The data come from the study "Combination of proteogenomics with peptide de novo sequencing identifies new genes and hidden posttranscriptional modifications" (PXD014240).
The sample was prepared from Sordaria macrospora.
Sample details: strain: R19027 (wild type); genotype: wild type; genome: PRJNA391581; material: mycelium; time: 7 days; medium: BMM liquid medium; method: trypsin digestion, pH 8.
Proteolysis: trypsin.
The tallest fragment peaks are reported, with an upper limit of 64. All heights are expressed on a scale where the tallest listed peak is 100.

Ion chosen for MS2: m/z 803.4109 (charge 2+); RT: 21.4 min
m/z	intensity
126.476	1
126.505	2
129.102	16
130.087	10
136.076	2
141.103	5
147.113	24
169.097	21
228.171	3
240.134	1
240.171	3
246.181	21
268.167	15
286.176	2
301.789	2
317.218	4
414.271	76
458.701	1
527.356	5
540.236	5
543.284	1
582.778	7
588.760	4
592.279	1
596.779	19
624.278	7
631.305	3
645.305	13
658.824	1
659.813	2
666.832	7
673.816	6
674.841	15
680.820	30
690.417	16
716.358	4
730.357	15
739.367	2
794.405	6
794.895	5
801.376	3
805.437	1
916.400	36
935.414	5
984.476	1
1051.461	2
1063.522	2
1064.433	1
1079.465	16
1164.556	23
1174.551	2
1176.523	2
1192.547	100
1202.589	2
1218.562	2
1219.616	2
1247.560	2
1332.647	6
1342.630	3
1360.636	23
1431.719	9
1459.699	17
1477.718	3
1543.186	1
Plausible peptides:
  KEEREEDYLPAVK	99%
Elemental formula: C70H112N18O25
Matched intensity: 89%
Backbone bonds with an ion: 10 of 12
Protein's organism: Sordaria macrospora
Observed mass: 1604.807 Da
Labelled peaks: 129.102 is y1-H2O; 130.087 is y1-NH3; 136.076 is imm Y; 141.103 is PA-CO internal; 147.113 is y1; 169.097 is PA internal; 228.171 is y2-H2O; 240.134 is b2-H2O; 246.181 is y2; 268.167 is PAV internal; 317.218 is y3; 414.271 is y4; 458.701 is b7++; 527.356 is y5; 540.236 is b8++; 543.284 is b4; 596.779 is b9++; 645.305 is b10++; 674.841 is y11++; 680.820 is b11++; 690.417 is y6; 730.357 is b12++; 739.367 is y12++; 794.405 is p-H2O++; 794.895 is p-NH3++; 801.376 is b6; 805.437 is y7; 916.400 is b7; 1063.522 is y9; 1079.465 is b8; 1164.556 is a9; 1192.547 is b9; 1332.647 is a11; 1342.630 is b11-H2O; 1360.636 is b11; 1431.719 is a12; 1459.699 is b12; 1477.718 is y12